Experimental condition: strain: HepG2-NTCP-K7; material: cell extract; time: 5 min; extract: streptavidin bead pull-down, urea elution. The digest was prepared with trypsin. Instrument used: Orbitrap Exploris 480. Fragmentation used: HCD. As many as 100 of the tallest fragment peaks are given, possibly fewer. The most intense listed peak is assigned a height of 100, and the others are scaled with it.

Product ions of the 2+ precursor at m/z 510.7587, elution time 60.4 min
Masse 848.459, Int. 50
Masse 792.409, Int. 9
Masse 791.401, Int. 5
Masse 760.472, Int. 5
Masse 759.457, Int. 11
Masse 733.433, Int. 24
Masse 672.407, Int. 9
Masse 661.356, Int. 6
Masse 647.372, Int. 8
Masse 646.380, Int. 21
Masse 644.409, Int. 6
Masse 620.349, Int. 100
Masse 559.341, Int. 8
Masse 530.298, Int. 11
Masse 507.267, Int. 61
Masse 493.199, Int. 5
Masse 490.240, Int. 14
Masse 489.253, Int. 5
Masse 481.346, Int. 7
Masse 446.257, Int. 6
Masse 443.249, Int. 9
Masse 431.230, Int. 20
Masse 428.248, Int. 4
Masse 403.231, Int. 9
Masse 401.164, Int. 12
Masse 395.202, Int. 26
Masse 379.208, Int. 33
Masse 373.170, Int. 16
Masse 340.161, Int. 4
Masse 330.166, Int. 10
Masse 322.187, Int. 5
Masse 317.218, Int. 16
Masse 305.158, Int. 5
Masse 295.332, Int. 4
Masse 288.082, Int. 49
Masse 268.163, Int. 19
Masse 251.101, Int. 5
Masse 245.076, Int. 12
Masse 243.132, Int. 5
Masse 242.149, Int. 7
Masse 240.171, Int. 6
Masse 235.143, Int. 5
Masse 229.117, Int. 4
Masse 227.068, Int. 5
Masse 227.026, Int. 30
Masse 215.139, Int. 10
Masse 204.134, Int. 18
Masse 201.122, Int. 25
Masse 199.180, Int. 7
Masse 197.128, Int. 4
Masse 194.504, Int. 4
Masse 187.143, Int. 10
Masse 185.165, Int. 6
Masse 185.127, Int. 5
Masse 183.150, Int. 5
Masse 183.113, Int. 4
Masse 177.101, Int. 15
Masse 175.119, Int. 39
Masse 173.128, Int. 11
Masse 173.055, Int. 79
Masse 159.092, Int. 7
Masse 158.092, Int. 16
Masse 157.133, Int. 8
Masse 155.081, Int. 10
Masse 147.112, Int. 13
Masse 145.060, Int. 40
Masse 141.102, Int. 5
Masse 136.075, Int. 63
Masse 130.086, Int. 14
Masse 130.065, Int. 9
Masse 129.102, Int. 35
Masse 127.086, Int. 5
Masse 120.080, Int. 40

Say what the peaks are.
620.349: y(5), 173.055: b(1), 507.267: y(4), 848.459: y(7), 288.082: b(2), 120.080: F immonium, 145.060: a(1), 175.119: y(1), 379.208: y(3), 201.122: internal DI-CO, 733.433: y(6), 373.170: a(3), 158.092: y(1)-NH3, 490.240: y(4)-NH3, 401.164: b(3), 242.149: internal IQ, 489.253: y(4)-H2O, 322.187: y(2), 305.158: y(2)-NH3, 229.117: internal DI

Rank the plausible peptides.
[+43.0058]-EDIIQGFR
Confidence: 0.90

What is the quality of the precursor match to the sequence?
Theoretical m/z 510.7591; mass error -0.7 ppm.

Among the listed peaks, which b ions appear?
b1, b2 and b3.

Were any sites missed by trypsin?
Count: 0.